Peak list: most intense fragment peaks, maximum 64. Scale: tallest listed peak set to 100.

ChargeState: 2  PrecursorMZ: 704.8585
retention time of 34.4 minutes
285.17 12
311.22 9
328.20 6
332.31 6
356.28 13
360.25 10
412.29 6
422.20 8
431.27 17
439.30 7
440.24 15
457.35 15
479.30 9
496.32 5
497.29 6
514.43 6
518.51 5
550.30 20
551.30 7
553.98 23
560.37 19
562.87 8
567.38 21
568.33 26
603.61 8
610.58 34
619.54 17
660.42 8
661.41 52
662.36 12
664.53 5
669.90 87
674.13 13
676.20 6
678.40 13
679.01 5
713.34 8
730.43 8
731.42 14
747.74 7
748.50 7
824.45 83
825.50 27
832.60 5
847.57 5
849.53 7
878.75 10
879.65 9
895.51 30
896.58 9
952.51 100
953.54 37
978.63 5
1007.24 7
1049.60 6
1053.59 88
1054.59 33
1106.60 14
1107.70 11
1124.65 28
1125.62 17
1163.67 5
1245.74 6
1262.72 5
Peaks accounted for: 360.25 is y3 | 431.27 is y4 | 560.37 is y5 | 661.41 is y6 | 824.45 is y7 | 895.51 is y8 | 952.51 is y9 | 1053.59 is y10 | 1124.65 is y11 | 562.87 is y11++ | 619.54 is y12++ | 285.17 is b3 | 356.28 is b4 | 457.35 is b5 | 514.43 is b6 | 849.53 is b9 | 978.63 is b10 | 1049.60 is b11 | 1163.67 is b12 | 1262.72 is b13 | 1106.60 is y11-H2O | 553.98 is y11-H2O++ | 610.58 is y12-H2O++ | 439.30 is b5-H2O | 440.24 is b5-NH3 | 496.32 is b6-H2O | 497.29 is b6-NH3 | 567.38 is b7-H2O | 568.33 is b7-NH3 | 730.43 is b8-H2O | 731.42 is b8-NH3 | 1245.74 is b13-NH3 | 328.20 is a4 | 662.36 is y6 iso1 | 825.50 is y7 iso1 | 896.58 is y8 iso1 | 953.54 is y9 iso1 | 1054.59 is y10 iso1 | 1107.70 is y11-H2O iso1 | 1125.62 is y11 iso1
Top candidate: GNLATGAYTEANVK [99%]
Modifications: none | Elemental formula: C60H97N17O22 | Theoretical neutral mass: 1407.6994 Da | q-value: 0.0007 | Protein: Uridine 5'-monophosphate synthase (OPRT-OMPDC, Q5H7T3) | Position in protein: 366-379 | Observed mass: 1407.702 Da

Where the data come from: This one is from Euglena gracilis. Recorded for this sample: strain: Z1; medium: Hutner's medium; material: flagellar fraction. The digestion used trypsin. MS/MS on LTQ Orbitrap Velos, fragmentation by CID. Fragments were measured at unit resolution, so match them within 0.5 m/z.